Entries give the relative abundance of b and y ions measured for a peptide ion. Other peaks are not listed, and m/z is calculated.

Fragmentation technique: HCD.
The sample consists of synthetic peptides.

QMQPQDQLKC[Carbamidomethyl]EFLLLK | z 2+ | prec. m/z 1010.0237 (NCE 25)
260.106 13 b2
260.197 12 y2
373.281 10 y3
388.165 38 b3
633.433 8 y5
816.445 100 y13^2+
823.887 13 b13^2+
880.429 49 b14^2+
936.971 37 b15^2+
969.446 28 b8
1050.602 9 y8
1291.744 12 y10
1406.771 9 y11
1631.883 32 y13

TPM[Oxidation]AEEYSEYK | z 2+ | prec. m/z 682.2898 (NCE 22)
147.113 7 y1
199.108 11 b2
310.176 31 y2
346.143 2 b3
417.180 10 b4
439.219 3 y3
526.251 8 y4
546.223 7 b5
583.240 49 y9^2+
631.766 100 y10^2+
675.265 9 b6
689.314 11 y5
818.357 12 y6
838.329 3 b7
925.361 2 b8
947.399 16 y7
1018.436 20 y8
1054.403 10 b9
1165.472 16 y9
1217.467 4 b10
1262.525 1 y10

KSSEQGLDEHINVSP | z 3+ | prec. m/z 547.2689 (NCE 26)
116.071 100 y1
203.103 24 y2
216.134 3 b2
556.254 16 b10^2+
612.796 15 b11^2+
617.289 4 b6
669.818 80 b12^2+
719.352 93 b13^2+
762.868 74 b14^2+
845.400 4 b8
1111.501 3 b10

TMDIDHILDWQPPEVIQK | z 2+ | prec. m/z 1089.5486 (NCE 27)
147.113 2 y1
233.095 1 b2
275.171 11 y2
348.122 5 b3
388.255 11 y3
461.206 1 b4
487.324 9 y4
576.233 3 b5
616.366 1 y5
684.816 1 b11^2+
713.292 25 b6
713.419 8 y6
733.343 2 b12^2+
801.936 9 y13^2+
810.472 100 y7
826.376 28 b7
846.390 1 b14^2+
859.449 3 y14^2+
895.925 3 b15^2+
915.991 2 y15^2+
938.531 5 y8
939.460 15 b8
952.467 2 b16^2+
973.505 4 y16^2+
1016.496 2 b17^2+
1039.025 1 y17^2+
1054.487 26 b9
1124.610 16 y9
1239.637 13 y10
1240.567 17 b10
1352.721 20 y11
1368.625 61 b11
1465.805 7 y12
1602.864 2 y13
1691.773 2 b14
1717.891 2 y14
1790.842 3 b15
1903.926 4 b16